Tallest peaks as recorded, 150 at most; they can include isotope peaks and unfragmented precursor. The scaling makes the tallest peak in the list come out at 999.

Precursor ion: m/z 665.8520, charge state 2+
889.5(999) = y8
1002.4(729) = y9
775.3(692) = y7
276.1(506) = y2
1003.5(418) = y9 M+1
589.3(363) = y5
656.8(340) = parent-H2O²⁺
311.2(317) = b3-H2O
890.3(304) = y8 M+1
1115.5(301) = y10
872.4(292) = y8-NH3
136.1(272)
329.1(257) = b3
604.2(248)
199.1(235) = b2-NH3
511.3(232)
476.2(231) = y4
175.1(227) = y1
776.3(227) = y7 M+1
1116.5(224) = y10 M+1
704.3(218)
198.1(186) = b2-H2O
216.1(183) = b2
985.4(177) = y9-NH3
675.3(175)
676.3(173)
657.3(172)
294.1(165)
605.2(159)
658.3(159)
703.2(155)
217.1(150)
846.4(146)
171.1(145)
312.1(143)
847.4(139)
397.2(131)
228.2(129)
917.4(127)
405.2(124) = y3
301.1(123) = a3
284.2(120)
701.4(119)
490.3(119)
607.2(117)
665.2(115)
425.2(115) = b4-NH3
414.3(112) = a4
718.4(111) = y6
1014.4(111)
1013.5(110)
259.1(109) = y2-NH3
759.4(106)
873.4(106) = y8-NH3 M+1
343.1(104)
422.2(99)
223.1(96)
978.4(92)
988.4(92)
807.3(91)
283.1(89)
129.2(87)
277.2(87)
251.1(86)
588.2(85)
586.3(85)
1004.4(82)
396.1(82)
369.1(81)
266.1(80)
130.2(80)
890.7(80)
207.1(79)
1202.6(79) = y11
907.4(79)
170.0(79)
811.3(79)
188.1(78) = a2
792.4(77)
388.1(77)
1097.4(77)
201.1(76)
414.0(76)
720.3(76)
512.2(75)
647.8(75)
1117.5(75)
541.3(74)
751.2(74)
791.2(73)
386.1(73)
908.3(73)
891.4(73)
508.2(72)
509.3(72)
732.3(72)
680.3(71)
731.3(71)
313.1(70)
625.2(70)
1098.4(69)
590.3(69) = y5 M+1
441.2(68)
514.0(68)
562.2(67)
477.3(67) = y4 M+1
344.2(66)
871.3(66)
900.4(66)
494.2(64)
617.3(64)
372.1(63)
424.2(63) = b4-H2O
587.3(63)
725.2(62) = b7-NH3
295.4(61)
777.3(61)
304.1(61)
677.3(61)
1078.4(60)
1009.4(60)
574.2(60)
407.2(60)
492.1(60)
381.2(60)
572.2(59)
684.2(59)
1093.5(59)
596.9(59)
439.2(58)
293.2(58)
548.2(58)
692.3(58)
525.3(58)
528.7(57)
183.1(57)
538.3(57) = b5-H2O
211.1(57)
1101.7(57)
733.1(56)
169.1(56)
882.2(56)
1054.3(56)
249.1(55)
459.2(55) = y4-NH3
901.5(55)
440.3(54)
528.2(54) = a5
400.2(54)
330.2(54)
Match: QSILNGEIAETR, probability 0.99
PTMs: none; Elemental formula: C55H95N17O21; Monoisotopic mass: 1329.6888 Da; Mass error: +0.5 ppm; Explained intensity: 46%; Bonds covered: 11 of 11; Protein match: Outer membrane efflux protein (Tery_4505, Q10W83); Residues: 860-871; Protein's organism: Trichodesmium erythraeum; Measured neutral mass: 1329.689 Da; Residues whose order the peaks leave open: none

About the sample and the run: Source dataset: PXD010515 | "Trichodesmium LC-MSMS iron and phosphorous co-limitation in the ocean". Sample origin: Trichodesmium erythraeum IMS101. Trichodesmium erythraeum IMS101 was grown under replete, iron-limited, phosphorus-limited and Fe/P co-limited conditions. Cell lines had been selected under 380 or 750 ppm CO2 for about 7 years. The study compares label-free proteomes across nutrient and CO2 treatments with three biological replicates each. Recorded for this sample: strain: IMS101. Protein digestion was performed with trypsin. For these measurements the instrument was Orbitrap Fusion. Low-resolution MS/MS; allow 0.5 m/z on fragment masses.